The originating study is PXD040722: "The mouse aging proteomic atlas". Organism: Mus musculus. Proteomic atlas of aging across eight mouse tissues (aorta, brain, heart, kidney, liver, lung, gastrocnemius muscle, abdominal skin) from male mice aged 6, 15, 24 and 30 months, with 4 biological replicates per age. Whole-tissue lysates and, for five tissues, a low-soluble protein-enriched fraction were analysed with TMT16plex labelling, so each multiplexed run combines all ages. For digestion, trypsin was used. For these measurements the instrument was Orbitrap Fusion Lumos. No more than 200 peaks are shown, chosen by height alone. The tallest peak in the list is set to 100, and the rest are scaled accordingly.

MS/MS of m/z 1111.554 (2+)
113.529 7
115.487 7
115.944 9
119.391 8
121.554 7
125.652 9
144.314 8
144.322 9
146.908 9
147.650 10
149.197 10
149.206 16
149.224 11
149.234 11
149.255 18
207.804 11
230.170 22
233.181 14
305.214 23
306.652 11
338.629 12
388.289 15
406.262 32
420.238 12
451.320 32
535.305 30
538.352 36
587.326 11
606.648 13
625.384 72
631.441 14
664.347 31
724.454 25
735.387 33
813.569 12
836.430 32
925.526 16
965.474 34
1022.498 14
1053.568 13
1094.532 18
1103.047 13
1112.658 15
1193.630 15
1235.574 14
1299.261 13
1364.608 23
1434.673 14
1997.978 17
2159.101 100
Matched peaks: {"451.32": "y1", "538.35": "y2", "625.38": "y3", "724.45": "y4", "1053.57": "y7", "406.26": "b1", "535.31": "b2", "664.35": "b3", "735.39": "b4", "836.43": "b5", "965.47": "b6", "1022.50": "b7", "1193.63": "y9-CH4SO", "1103.05": "parent-NH3(2+)", "305.21": "whole tag"}
Match: [+304.2071]-TEEATEGM[+15.9949]EEAVSSK[+304.2071]
Estimated confidence: almost certain, 99%
Mods: a TMTpro tag on the N-terminus, oxidation on M8 and a TMTpro tag on K15; Calculated mass: 2221.0917 Da; Matched intensity: 45%; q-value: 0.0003; Protein: Nucleolar RNA helicase 2 (Ddx21, Q9JIK5)